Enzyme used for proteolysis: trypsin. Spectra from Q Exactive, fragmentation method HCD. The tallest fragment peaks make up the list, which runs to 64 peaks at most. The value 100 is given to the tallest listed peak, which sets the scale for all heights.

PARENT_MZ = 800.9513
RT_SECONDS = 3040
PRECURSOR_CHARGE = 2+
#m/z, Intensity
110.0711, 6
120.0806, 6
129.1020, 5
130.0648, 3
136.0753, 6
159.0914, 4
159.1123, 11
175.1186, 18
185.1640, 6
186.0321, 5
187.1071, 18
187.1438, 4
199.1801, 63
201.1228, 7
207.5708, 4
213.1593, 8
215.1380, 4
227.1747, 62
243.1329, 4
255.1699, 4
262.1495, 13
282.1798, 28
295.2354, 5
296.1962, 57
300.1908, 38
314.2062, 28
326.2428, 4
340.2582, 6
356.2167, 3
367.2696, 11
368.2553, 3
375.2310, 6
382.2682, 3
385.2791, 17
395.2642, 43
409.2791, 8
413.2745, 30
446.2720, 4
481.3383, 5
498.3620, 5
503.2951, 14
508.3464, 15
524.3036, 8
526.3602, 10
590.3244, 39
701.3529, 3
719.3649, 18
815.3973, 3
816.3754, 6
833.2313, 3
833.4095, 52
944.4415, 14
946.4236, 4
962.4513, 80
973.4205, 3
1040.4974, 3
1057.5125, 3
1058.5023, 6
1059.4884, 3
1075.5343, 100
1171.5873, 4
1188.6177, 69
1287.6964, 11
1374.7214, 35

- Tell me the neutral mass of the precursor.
  Taking the proton mass 1.00728 off the m/z and then multiplying by 2 gives 1599.888 Da.

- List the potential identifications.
  ILSVLLENESGALSR - 99%

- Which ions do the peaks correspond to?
  * 159.1123 = internal SV-CO
* 175.1186 = y1+
* 185.1640 = internal VL-CO
* 187.1071 = internal SV
* 199.1801 = a2+
* 201.1228 = internal LS
* 213.1593 = internal VL
* 215.1380 = internal LE-CO
* 227.1747 = b2+
* 243.1329 = internal LE
* 262.1495 = y2+
* 282.1798 = internal LSV-H2O
* 296.1962 = b3-H2O+
* 300.1908 = internal LSV
* 314.2062 = b3+
* 326.2428 = internal VLL
* 356.2167 = internal LLE
* 375.2310 = y3+
* 385.2791 = a4+
* 395.2642 = b4-H2O+
* 413.2745 = b4+
* 446.2720 = y4+
* 498.3620 = a5+
* 503.2951 = y5+
* 508.3464 = b5-H2O+
* 526.3602 = b5+
* 590.3244 = y6+
* 701.3529 = y7-H2O+
* 719.3649 = y7+
* 815.3973 = y8-H2O+
* 816.3754 = y8-NH3+
* 833.4095 = y8+
* 944.4415 = y9-H2O+
* 962.4513 = y9+
* 1058.5023 = y10-NH3+
* 1075.5343 = y10+
* 1171.5873 = y11-NH3+
* 1188.6177 = y11+
* 1287.6964 = y12+
* 1374.7214 = y13+

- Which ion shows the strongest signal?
  m/z 1075.5343 is labelled y10+, which refers to the last 10 residues (LENESGALSR), charge 1+.

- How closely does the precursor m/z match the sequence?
  Theoretical m/z 800.9489; mass error +3.0 ppm.

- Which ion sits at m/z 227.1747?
  The peak at m/z 227.1747 belongs to b2+, i.e. the first 2 residues (IL), charge 1+.